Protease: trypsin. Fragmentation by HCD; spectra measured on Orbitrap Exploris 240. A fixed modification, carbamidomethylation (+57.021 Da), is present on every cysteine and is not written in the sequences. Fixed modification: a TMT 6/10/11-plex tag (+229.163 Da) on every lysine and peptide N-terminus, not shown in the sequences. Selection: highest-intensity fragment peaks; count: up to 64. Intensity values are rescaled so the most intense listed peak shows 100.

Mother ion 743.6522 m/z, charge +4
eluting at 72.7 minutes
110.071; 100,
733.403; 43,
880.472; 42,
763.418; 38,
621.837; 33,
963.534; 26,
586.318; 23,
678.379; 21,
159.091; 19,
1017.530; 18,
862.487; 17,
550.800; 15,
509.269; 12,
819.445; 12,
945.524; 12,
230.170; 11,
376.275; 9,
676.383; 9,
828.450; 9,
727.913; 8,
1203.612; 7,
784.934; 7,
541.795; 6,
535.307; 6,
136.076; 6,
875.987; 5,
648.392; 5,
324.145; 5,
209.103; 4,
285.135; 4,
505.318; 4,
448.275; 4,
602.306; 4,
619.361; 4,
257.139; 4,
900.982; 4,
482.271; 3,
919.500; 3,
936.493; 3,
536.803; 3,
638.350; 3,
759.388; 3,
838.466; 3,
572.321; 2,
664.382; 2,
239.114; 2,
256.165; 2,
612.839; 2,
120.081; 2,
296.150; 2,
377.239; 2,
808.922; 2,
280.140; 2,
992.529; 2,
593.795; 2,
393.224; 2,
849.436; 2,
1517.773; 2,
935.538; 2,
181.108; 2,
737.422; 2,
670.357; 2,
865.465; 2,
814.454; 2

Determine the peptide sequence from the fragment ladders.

Since the precursor at m/z 743.6522 has charge 4+, its neutral mass is 2970.580 Da.

The y series is read from the C-terminus and starts from water plus a proton (19.018):
y1 376.275: +357.257 = K(+229.16)
y2 505.318: +129.043 = E
y3 619.361: +114.043 = N
y4 676.383: +57.022 = G
y5 733.403: +57.020 = G
y6 880.472: +147.069 = F
y7 1017.530: +137.058 = H
y8 1203.612: +186.082 = W
y 1517.773: +314.161 = an unread stretch
Remaining mass between the last y ion and MH+: 1453.81 = an unread stretch

With a proton (1.007) as the starting point, the b ladder from the N-terminus reads:
b1 377.239: +376.232 = F with the terminal +229.16
b2 448.275: +71.036 = A
b3 535.307: +87.032 = S
b4 648.392: +113.085 = L/I
b5 763.418: +115.026 = D
b6 862.487: +99.069 = V
b7 963.534: +101.047 = T

Joining the ladders at b 963.534 and y 1517.773: 491.29 = an unread stretch

Reading, N- to C-terminus: FASLDVT<491.29><314.161>WHFGGNEK (unresolved stretches are given as masses). L is written for L/I.

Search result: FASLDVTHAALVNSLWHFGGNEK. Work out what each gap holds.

491.29 Da is HAALV, whose residues add up to 491.286.
314.161 Da is NSL, whose residues add up to 314.159.
The peptide's calculated mass is 2970.576 Da.

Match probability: 0.99
Peak identities:
y1 +K	376.275
y2 +E	505.318
y3 +N	619.361
y4 +G	676.383
y5 +G	733.403
y6 +F	880.472
y7 +H	1017.530
y7^2	509.269
y8 +W	1203.612
y8^2	602.306
y11 +NSL	1517.773
y11^2	759.388
y12^2 +V	808.922
y13^2 +L	865.465
y14^2 +A	900.982
y15^2 +A	936.493
y16^3 +H	670.357
b1 +F	377.239
b2 +A	448.275
b3 +S	535.307
b4 +L	648.392
b5 +D	763.418
b6 +V	862.487
b7 +T	963.534
b8^2 +H	550.800
b9^2 +A	586.318
b10^2 +A	621.837
b11^2 +L	678.379
b12^2 +V	727.913
b13^2 +N	784.934
b14^2 +S	828.450
y8-NH3^2	593.795
b7-H2O	945.524
b8-H2O^2	541.795
b14-H2O^2	819.445
b15-H2O^2	875.987
a7	935.538
int(HA-CO)	181.108
int(HA)	209.103
int(TH)	239.114
int(AAL)	256.165
int(HF-CO)	257.139
int(HAA)	280.140
int(HF)	285.135
int(WH-CO)	296.150
int(WH)	324.145
int(HAAL)	393.224
immonium H	110.071
immonium F	120.081
immonium W	159.091
intact tag	230.170